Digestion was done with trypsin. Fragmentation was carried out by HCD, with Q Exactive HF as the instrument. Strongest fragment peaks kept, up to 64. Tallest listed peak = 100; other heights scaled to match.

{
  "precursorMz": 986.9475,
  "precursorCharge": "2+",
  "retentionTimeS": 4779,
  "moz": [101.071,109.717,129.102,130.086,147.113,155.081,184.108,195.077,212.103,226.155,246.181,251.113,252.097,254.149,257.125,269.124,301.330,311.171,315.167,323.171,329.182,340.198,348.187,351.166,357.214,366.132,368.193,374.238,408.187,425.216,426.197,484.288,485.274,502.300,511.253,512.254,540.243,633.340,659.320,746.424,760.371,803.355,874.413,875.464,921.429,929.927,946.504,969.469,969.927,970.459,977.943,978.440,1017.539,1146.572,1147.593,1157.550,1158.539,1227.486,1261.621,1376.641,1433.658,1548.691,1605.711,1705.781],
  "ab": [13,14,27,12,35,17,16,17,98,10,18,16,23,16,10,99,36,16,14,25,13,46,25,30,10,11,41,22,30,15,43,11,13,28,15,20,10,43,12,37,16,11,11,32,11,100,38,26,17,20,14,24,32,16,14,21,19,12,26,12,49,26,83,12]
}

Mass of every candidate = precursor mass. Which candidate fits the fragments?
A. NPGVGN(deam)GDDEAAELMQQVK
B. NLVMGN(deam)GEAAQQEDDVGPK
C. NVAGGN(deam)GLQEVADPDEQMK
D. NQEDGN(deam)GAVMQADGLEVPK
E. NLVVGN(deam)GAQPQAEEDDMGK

It's A: NPGVGN(deam)GDDEAAELMQQVK. b and y ions matched: 23 for A, 3 for B, 2 for C, 2 for D and 2 for E.

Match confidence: confident
Peak annotations: y1 147.113; y2 246.181; y3 374.238; y4 502.300; y5 633.340; y6 746.424; y7 875.464; y8 946.504; y9 1017.539; y10 1146.572; y11 1261.621; y12 1376.641; y13 1433.658; y14 1548.691; y15 1605.711; y15++ 803.355; y18++ 929.927; b2 212.103; b3 269.124; b4 368.193; b5 425.216; b6 540.243; b13 1227.486; y1-H2O 129.102; y1-NH3 130.086; y3-NH3 357.214; y4-H2O 484.288; y4-NH3 485.274; b2-NH3 195.077; b3-H2O 251.113; b3-NH3 252.097; b4-NH3 351.166; b5-NH3 408.187; a2 184.108; a4 340.198; prec-H2O++ 977.943; prec-NH3++ 978.440; PG internal 155.081; PGV internal 254.149; QQ internal 257.125; PGVG internal 311.171; PGVGN(deam) internal 426.197; imm Q 101.071